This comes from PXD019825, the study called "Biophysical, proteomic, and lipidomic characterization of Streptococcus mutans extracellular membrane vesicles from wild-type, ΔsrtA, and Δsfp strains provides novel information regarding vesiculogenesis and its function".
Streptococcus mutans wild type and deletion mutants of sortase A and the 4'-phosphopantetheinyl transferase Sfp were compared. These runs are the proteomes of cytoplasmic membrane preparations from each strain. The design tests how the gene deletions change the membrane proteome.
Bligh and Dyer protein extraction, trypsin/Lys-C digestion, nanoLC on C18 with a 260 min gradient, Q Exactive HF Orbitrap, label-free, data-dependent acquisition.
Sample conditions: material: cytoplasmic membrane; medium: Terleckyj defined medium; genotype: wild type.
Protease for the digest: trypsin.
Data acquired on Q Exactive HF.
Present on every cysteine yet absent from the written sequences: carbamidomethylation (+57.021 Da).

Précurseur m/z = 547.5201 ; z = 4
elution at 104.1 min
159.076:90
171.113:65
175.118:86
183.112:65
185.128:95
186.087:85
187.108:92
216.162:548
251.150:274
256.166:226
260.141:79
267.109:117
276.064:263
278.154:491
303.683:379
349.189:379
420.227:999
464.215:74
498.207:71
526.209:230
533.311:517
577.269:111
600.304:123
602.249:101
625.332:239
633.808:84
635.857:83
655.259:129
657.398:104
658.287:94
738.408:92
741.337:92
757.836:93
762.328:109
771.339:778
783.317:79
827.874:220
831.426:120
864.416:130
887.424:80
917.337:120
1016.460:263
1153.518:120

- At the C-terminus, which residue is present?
  Lysine, i.e. K.

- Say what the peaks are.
  278.154 is y(2) +MK, 349.189 is y(3) +A, 420.227 is y(4) +A, 533.311 is y(5) +I, 635.857 is y(11)++, 831.426 is y(14)++ +EFD, 600.304 is y(15)+++ +H, 276.064 is b(2) +DC, 526.209 is b(4) +LH, 655.259 is b(5) +E, 917.337 is b(7) +FD, 658.287 is b(10)++ +ERL, 771.339 is b(12)++ +PE, 827.874 is b(13)++ +I, 260.141 is y(2)-H2O, 762.328 is b(12)-H2O++, 185.128 is int. IA, 251.150 is int. LH, 256.166 is int. IAA, 267.109 is int. HE

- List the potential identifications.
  {"DCLHEFDERLPEIIAAMK": "99%"}

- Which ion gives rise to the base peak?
  The m/z 420.227 peak is y(4), meaning the last 4 residues (AAMK), charge 1+.